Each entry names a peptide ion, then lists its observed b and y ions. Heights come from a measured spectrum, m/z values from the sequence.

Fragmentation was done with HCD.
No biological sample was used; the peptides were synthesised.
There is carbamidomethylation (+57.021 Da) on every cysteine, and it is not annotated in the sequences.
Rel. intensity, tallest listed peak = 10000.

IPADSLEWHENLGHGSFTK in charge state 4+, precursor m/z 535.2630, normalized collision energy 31
147.113, 4839 y1
211.144, 2703 b2
226.119, 405 y6^3+
248.160, 1124 y2
270.145, 467 y5^2+
338.674, 2378 y6^2+
395.229, 2411 y3
409.535, 2683 y11^3+
480.749, 416 y9^2+
482.261, 2148 y4
484.240, 7671 b5
539.282, 4146 y5
545.270, 383 y10^2+
581.281, 387 y15^3+
613.799, 4097 y11^2+
619.624, 2556 y16^3+
643.303, 515 y17^3+
675.654, 10000 y18^3+
706.839, 6147 y12^2+
726.367, 362 b7
733.363, 3896 y7
771.360, 5649 y13^2+
871.418, 7437 y15^2+
872.408, 1077 b16^2+
928.932, 3708 y16^2+
960.490, 1075 y9
964.450, 1964 y17^2+
1089.532, 459 y10
1412.671, 558 y12

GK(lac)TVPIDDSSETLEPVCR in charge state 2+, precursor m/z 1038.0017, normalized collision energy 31
175.119, 723 y1
258.145, 6562 b2
359.193, 10000 b3
458.261, 1542 b4
531.271, 87 y4
545.763, 196 y9^2+
555.314, 243 b5
668.398, 219 b6
783.425, 462 b7
1201.558, 160 b11
1302.606, 61 b12

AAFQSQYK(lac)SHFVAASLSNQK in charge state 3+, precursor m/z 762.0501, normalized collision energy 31
143.081, 5122 b2
147.113, 3640 y1
275.171, 2336 y2
290.150, 2715 b3
295.169, 246 y5^2+
374.203, 195 y7^2+
389.214, 2915 y3
409.722, 225 y8^2+
418.208, 1306 b4
476.246, 3909 y4
498.743, 44 b8^2+
505.241, 320 b5
542.259, 377 b9^2+
589.330, 1479 y5
610.788, 494 b10^2+
644.836, 1331 y12^2+
676.362, 2969 y6
684.323, 312 b11^2+
744.894, 1709 y13^2+
747.400, 2629 y7
769.375, 198 b13^2+
804.894, 157 b14^2+
818.437, 6431 y8
826.426, 4221 y14^2+
848.410, 47 b15^2+
890.455, 1863 y15^2+
917.505, 3108 y9
933.971, 10000 y16^2+
948.468, 40 b17^2+
998.000, 2773 y17^2+
1064.573, 2319 y10
1069.519, 123 b19^2+
1071.534, 1460 y18^2+
1083.510, 387 b9
1107.053, 272 y19^2+
1201.632, 1886 y11
1288.664, 1819 y12
1466.706, 67 b12
1488.781, 295 y13
1608.781, 34 b14

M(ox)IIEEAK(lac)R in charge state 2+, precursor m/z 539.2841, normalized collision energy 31
175.119, 1653 y1
261.127, 4001 b2
288.161, 45 y4^2+
374.211, 1692 b3
409.224, 203 y6^2+
446.272, 1407 y3
503.253, 163 b4
575.315, 2146 y4
632.296, 12 b5
703.333, 49 b6
704.357, 6152 y5
817.441, 10000 y6
930.525, 1082 y7

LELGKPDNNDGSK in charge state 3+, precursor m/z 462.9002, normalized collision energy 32
147.113, 6978 y1
243.134, 4939 b2
271.171, 52 b5^2+
291.166, 2035 y3
406.193, 1054 y4
413.239, 416 b4
423.683, 1572 y8^2+
487.731, 1517 y9^2+
491.254, 74 b9^2+
516.241, 1848 y10^2+
520.236, 181 y5
572.783, 3760 y11^2+
577.278, 202 b11^2+
634.279, 1046 y6
637.305, 3062 y12^2+
749.306, 906 y7
846.359, 10000 y8
974.454, 37 y9
1031.475, 436 y10

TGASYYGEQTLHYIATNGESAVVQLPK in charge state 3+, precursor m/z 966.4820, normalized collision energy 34
147.113, 3267 y1
159.076, 8633 b2
230.114, 4656 b3
244.166, 10000 y2
317.146, 1896 b4
342.226, 592 y6^2+
357.250, 2668 y3
480.209, 845 b5
485.308, 2393 y4
584.377, 1592 y5
683.445, 789 y6
754.482, 765 y7
841.514, 1603 y8
970.557, 871 y9
1027.578, 1835 y10
1128.087, 748 y21^2+
1141.621, 1276 y11
1209.619, 1313 y22^2+
1242.669, 1366 y12
1313.706, 2961 y13
1426.790, 1455 y14
1589.853, 1263 y15
1726.912, 875 y16

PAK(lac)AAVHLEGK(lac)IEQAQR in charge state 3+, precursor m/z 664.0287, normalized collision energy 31
169.097, 4014 b2
175.119, 3501 y1
251.640, 195 y4^2+
303.178, 1030 y2
305.682, 68 b6^2+
369.213, 3831 b3
372.704, 43 y6^2+
374.211, 10000 b7^2+
374.215, 10000 y3
430.753, 1434 b8^2+
440.250, 977 b4
472.762, 338 y7^2+
495.274, 3518 b9^2+
501.272, 394 y8^2+
502.273, 2480 y4
511.287, 1399 b5
523.785, 990 b10^2+
610.356, 3647 b6
622.336, 1316 y10^2+
623.843, 2478 b11^2+
631.316, 4841 y5
680.385, 662 b12^2+
690.865, 2825 y11^2+
740.399, 902 y12^2+
744.400, 4778 y6
744.906, 375 b13^2+
747.415, 1809 b7
775.918, 934 y13^2+
808.936, 240 b14^2+
811.436, 3467 y14^2+
844.454, 167 b15^2+
860.499, 389 b8
908.484, 22 b16^2+
911.495, 5610 y15^2+
944.516, 869 y7
947.013, 5073 y16^2+
989.541, 383 b9
1001.537, 5693 y8
1046.563, 251 b10
1130.580, 4856 y9
1243.664, 2571 y10
1246.679, 506 b11
1359.763, 29 b12
1380.723, 1029 y11
1479.791, 108 y12
1488.806, 169 b13
1550.828, 129 y13

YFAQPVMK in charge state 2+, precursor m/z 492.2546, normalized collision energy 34
147.113, 2479 y1
278.153, 2460 y2
311.139, 1954 b2
377.222, 724 y3
474.274, 10000 y4
673.370, 4175 y6
820.439, 2747 y7

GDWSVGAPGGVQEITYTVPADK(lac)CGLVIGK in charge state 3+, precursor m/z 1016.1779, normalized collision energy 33
147.113, 3728 y1
173.056, 815 b2
204.134, 10000 y2
317.218, 7534 y3
359.135, 1710 b3
416.287, 4402 y4
446.167, 3127 b4
545.235, 1481 b5
586.392, 3796 y6
673.294, 6436 b7
983.458, 1805 b11
1139.093, 1116 y21^2+
1240.559, 1710 b13
1353.643, 2480 b14
1454.691, 1307 b15